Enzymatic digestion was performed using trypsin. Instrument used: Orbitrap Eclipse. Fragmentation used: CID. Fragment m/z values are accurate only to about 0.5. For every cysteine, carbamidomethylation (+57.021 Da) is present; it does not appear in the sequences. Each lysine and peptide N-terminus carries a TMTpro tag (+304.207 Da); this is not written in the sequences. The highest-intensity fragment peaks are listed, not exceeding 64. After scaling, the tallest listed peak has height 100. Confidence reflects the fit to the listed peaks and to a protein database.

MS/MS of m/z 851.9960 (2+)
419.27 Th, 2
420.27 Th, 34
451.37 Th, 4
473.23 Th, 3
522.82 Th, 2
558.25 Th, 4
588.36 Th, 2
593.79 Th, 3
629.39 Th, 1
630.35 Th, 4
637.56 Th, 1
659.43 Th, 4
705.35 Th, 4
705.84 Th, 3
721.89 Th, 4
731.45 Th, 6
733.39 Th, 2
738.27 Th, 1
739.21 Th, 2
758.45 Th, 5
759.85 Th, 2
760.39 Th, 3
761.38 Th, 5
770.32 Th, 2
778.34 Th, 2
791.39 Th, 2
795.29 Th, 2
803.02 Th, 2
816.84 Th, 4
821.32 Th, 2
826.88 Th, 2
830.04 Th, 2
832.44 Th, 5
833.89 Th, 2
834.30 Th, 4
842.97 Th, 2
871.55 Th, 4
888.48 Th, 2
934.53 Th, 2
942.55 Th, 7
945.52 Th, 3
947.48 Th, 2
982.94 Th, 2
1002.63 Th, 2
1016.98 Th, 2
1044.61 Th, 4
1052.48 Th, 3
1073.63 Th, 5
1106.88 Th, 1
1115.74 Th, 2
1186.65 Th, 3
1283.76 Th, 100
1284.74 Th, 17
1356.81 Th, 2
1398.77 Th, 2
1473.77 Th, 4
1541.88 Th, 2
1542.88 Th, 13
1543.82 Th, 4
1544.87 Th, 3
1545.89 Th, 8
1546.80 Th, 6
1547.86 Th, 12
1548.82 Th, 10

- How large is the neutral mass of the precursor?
  1701.977 Da, which is the difference m/z − 1.00728 multiplied by 2.

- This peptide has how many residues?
  The peptide has 14 residues.

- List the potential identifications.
  DPLMALVAAAVTAR - high

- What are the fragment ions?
  1283.76 -> y(13); 420.27 -> b(1); 1284.74 -> y(13) isotope; 942.55 -> y(10); 832.44 -> b(5); 1073.63 -> y(11); 758.45 -> y(8); 761.38 -> b(4); 871.55 -> y(9); 1044.61 -> b(7); 659.43 -> y(7); 630.35 -> b(3); 945.52 -> b(6); 842.97 -> precursor-H2O^2+; 1356.81 -> b(11); 588.36 -> y(6)

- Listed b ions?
  b1, b3, b4, b5, b6, b7 and b11.